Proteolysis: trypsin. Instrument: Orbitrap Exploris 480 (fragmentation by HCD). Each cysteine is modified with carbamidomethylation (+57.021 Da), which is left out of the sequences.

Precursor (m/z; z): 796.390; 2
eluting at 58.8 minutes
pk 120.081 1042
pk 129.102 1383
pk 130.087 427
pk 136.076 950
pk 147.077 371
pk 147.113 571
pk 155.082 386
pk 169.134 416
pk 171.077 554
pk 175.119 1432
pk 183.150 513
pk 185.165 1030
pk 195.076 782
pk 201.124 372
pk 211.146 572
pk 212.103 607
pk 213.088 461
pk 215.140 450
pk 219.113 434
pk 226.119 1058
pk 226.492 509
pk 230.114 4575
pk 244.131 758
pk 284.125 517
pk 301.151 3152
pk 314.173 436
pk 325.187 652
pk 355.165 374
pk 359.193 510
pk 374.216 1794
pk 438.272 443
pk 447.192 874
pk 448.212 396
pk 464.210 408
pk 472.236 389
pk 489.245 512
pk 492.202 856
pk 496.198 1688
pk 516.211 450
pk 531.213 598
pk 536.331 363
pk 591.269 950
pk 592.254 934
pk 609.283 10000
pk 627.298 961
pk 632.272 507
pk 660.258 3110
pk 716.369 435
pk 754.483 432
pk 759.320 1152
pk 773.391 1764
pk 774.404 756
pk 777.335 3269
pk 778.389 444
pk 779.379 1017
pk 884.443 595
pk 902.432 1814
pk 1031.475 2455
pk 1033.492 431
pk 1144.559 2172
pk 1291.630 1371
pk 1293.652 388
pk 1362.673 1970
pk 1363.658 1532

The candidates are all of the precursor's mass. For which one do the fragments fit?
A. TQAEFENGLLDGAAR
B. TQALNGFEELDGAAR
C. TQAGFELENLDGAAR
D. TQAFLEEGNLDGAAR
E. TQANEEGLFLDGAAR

D fits best.

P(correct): 0.99
Explained peaks: 120.081 [immonium F] | 175.119 [y1] | 212.103 [b2-18] | 213.088 [b2-17] | 230.114 [b2] | 284.125 [b3-17] | 301.151 [b3] | 374.216 [y4] | 489.245 [y5] | 716.369 [y7] | 773.391 [y8] | 902.432 [y9] | 1031.475 [y10] | 1144.559 [y11] | 1291.630 [y12] | 1362.673 [y13]